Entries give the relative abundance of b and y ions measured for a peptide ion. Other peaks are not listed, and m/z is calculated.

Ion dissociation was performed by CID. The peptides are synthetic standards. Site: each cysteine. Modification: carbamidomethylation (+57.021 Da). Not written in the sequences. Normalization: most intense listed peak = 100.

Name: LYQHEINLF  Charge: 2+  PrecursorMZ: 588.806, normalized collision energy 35
'166.086': 4 [y1+]
'277.155': 5 [b2+]
'279.170': 17 [y2+]
'336.161': 1 [b5++]
'386.703': 1 [y6++]
'393.213': 6 [y3+]
'405.213': 3 [b3+]
'449.725': 22 [b7++]
'450.732': 2 [y7++]
'506.267': 100 [b8++]
'506.297': 100 [y4+]
'532.264': 5 [y8++]
'542.272': 13 [b4+]
'635.340': 9 [y5+]
'671.315': 4 [b5+]
'772.399': 1 [y6+]
'784.399': 20 [b6+]
'898.442': 32 [b7+]
'900.457': 7 [y7+]
'1011.526': 42 [b8+]
'1063.521': 1 [y8+]

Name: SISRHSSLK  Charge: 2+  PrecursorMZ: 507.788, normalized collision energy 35
'147.113': 8 [y1+]
'201.123': 8 [b2+]
'260.197': 13 [y2+]
'286.164': 1 [y5++]
'288.155': 2 [b3+]
'291.161': 1 [b5++]
'334.677': 5 [b6++]
'347.229': 20 [y3+]
'364.214': 11 [y6++]
'378.193': 45 [b7++]
'407.730': 39 [y7++]
'434.735': 58 [b8++]
'444.257': 100 [b4+]
'464.272': 18 [y8++]
'571.320': 21 [y5+]
'581.315': 26 [b5+]
'668.347': 24 [b6+]
'727.421': 10 [y6+]
'755.379': 30 [b7+]
'814.453': 26 [y7+]
'868.464': 98 [b8+]
'927.537': 1 [y8+]

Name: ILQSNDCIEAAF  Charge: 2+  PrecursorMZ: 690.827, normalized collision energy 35
'227.175': 21 [b2+]
'237.123': 39 [y2+]
'308.160': 17 [y3+]
'355.234': 36 [b3+]
'437.203': 34 [y4+]
'442.266': 11 [b4+]
'550.287': 24 [y5+]
'556.309': 35 [b5+]
'671.336': 59 [b6+]
'710.318': 21 [y6+]
'825.345': 21 [y7+]
'831.367': 23 [b7+]
'939.388': 9 [y8+]
'944.451': 81 [b8+]
'1026.420': 23 [y9+]
'1073.493': 76 [b9+]
'1144.530': 100 [b10+]
'1154.478': 25 [y10+]
'1215.567': 98 [b11+]
'1267.562': 6 [y11+]

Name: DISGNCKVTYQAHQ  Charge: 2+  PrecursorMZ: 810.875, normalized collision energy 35
'229.118': 1 [b2+]
'284.135': 20 [y2+]
'316.150': 2 [b3+]
'355.172': 14 [y3+]
'373.172': 1 [b4+]
'388.174': 1 [b7++]
'483.231': 11 [y4+]
'487.215': 4 [b5+]
'488.232': 1 [b9++]
'567.772': 4 [y9++]
'569.763': 1 [b10++]
'624.793': 8 [y10++]
'633.793': 3 [b11++]
'646.294': 32 [y5+]
'647.245': 17 [b6+]
'653.304': 21 [y11++]
'669.311': 7 [b12++]
'696.820': 85 [y12++]
'737.841': 100 [b13++]
'747.342': 81 [y6+]
'753.362': 74 [y13++]
'775.340': 11 [b7+]
'846.410': 44 [y7+]
'874.409': 38 [b8+]
'974.505': 23 [y8+]
'975.456': 27 [b9+]
'1134.536': 17 [y9+]
'1138.520': 19 [b10+]
'1248.579': 6 [y10+]
'1266.578': 19 [b11+]
'1305.600': 5 [y11+]
'1337.615': 48 [b12+]
'1392.632': 5 [y12+]
'1474.674': 7 [b13+]

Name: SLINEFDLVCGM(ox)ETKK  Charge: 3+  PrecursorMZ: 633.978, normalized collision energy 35
'201.123': 5 [b2+]
'275.208': 1 [y2+]
'314.207': 3 [b3+]
'355.181': 1 [y6++]
'376.255': 1 [y3+]
'428.250': 1 [b4+]
'435.196': 1 [y7++]
'484.731': 1 [y8++]
'505.298': 1 [y4+]
'541.273': 1 [y9++]
'557.293': 1 [b5+]
'598.786': 2 [y10++]
'652.333': 1 [y5+]
'672.320': 11 [y11++]
'704.361': 1 [b6+]
'709.355': 1 [y6+]
'736.842': 8 [y12++]
'793.863': 47 [y13++]
'819.388': 1 [b7+]
'850.405': 100 [y14++]
'869.386': 1 [y7+]
'877.410': 1 [b15++]
'906.947': 1 [y15++]
'932.472': 1 [b8+]
'968.454': 1 [y8+]
'1031.541': 1 [b9+]
'1081.538': 1 [y9+]

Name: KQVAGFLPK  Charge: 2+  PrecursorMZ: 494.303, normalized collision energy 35
'147.113': 1 [y1+]
'244.166': 32 [y2+]
'257.161': 5 [b2+]
'281.173': 1 [y5++]
'316.182': 1 [b6++]
'316.692': 1 [y6++]
'356.229': 5 [b3+]
'357.250': 10 [y3+]
'366.226': 1 [y7++]
'372.724': 1 [b7++]
'421.250': 28 [b8++]
'427.266': 4 [b4+]
'430.255': 4 [y8++]
'484.288': 1 [b5+]
'504.318': 1 [y4+]
'561.340': 10 [y5+]
'631.356': 6 [b6+]
'632.377': 32 [y6+]
'731.445': 65 [y7+]
'744.440': 57 [b7+]
'841.493': 6 [b8+]
'859.504': 100 [y8+]

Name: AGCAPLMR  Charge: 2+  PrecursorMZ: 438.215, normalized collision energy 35
'129.066': 1 [b2+]
'175.119': 5 [y1+]
'258.652': 1 [y4++]
'289.096': 39 [b3+]
'294.170': 1 [y5++]
'306.159': 2 [y2+]
'360.134': 37 [b4+]
'374.186': 92 [y6++]
'402.696': 11 [y7++]
'419.243': 3 [y3+]
'457.186': 1 [b5+]
'516.296': 100 [y4+]
'570.270': 2 [b6+]
'587.333': 69 [y5+]
'701.311': 6 [b7+]
'747.364': 5 [y6+]
'804.385': 1 [y7+]

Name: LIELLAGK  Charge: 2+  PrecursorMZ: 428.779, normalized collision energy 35
'147.113': 1 [y1+]
'204.134': 2 [y2+]
'227.175': 30 [b2+]
'251.173': 1 [y5++]
'275.171': 5 [y3+]
'356.218': 5 [b3+]
'372.237': 1 [y7++]
'388.255': 4 [y4+]
'469.302': 3 [b4+]
'501.340': 8 [y5+]
'582.386': 2 [b5+]
'630.382': 100 [y6+]
'653.423': 2 [b6+]
'710.445': 1 [b7+]
'743.466': 4 [y7+]

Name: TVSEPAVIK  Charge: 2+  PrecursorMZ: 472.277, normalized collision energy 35
'147.113': 1 [y1+]
'201.123': 27 [b2+]
'260.197': 1 [y2+]
'264.181': 1 [y5++]
'288.155': 1 [b3+]
'328.703': 1 [y6++]
'359.265': 1 [y3+]
'372.219': 2 [y7++]
'417.198': 2 [b4+]
'421.753': 1 [y8++]
'430.302': 1 [y4+]
'514.251': 1 [b5+]
'527.355': 6 [y5+]
'585.288': 1 [b6+]
'656.398': 3 [y6+]
'684.356': 1 [b7+]
'743.430': 100 [y7+]
'797.440': 1 [b8+]
'842.498': 1 [y8+]

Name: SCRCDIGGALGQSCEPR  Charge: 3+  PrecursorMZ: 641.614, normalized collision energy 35
'201.111': 1 [y3++]
'248.070': 3 [b2+]
'272.172': 43 [y2+]
'340.118': 7 [b5++]
'388.671': 7 [y6++]
'396.660': 6 [b6++]
'401.214': 24 [y3+]
'417.182': 15 [y7++]
'425.171': 12 [b7++]
'473.724': 23 [y8++]
'489.200': 40 [b9++]
'509.243': 16 [y9++]
'537.753': 27 [y10++]
'545.742': 100 [b10++]
'561.245': 39 [y4+]
'564.202': 8 [b4+]
'574.253': 43 [b11++]
'622.806': 30 [y12++]
'648.277': 34 [y5+]
'679.229': 5 [b5+]
'680.320': 1 [y13++]
'681.798': 29 [b13++]
'760.335': 7 [y14++]
'761.813': 29 [b14++]
'776.336': 29 [y6+]
'792.313': 7 [b6+]
'826.335': 69 [b15++]
'833.357': 99 [y7+]
'849.334': 7 [b7+]
'906.356': 16 [b8+]
'918.401': 9 [y16++]
'946.441': 11 [y8+]
'977.393': 14 [b9+]
'1017.478': 8 [y9+]
'1074.500': 1 [y10+]
'1090.477': 12 [b10+]
'1131.521': 2 [y11+]
'1147.498': 3 [b11+]